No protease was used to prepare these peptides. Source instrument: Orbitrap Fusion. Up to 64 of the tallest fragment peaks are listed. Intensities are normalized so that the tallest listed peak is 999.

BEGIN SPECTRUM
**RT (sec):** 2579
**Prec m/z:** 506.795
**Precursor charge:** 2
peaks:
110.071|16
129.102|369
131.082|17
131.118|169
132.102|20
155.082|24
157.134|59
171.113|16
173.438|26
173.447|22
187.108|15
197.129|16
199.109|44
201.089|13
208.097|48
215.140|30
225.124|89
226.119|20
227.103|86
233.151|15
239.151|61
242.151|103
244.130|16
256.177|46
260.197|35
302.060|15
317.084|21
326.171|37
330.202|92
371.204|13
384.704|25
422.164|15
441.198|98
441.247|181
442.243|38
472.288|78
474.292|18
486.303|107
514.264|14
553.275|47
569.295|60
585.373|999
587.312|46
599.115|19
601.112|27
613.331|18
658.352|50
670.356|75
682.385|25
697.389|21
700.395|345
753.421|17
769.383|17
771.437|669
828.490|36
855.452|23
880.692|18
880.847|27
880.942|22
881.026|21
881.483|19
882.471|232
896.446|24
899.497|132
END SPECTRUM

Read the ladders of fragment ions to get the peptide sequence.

In neutral form, the 2+ precursor at m/z 506.795 has a mass of 1011.575 Da.

y ladder, starting at 19.018 for water plus a proton, read from the C-terminus:
y1 132.102: +113.084 = L/I
y2 233.151: +101.049 = T
y3 330.202: +97.051 = P
y4 486.303: +156.101 = R
y5 585.373: +99.070 = V
y6 700.395: +115.022 = D
y7 771.437: +71.042 = A
y8 899.497: +128.060 = Q
What is left from the last y ion to MH+: 113.09 = L/I

b ions read from the N-terminal end; the starting point is a proton (1.007):
b2 242.151: +241.144 = a gap consistent with L/I + Q
b ion 881.483: +639.332 = a gap of unknown composition
End of the b ladder to MH+ - H2O: 113.09 = L/I

It matches LQADVRPTL, which is 1011.571 Da by calculation. Telling L from I takes more than these masses.

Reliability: 0.99
Assignments: y1 +L 132.102 | y2 +T 233.151 | y3 +P 330.202 | y4 +R 486.303 | y5 +V 585.373 | y6 +D 700.395 | y7 +A 771.437 | y8 +Q 899.497 | b2 +LQ 242.151 | b8 881.483 | b8++ 441.247 | y2-H2O 215.140 | y6-H2O 682.385 | y7-H2O 753.421 | y8-NH3 882.471 | b2-NH3 225.124 | internal PT-CO 171.113 | internal PT 199.109 | internal VR 256.177 | internal DVR 371.204 | internal ADVR 442.243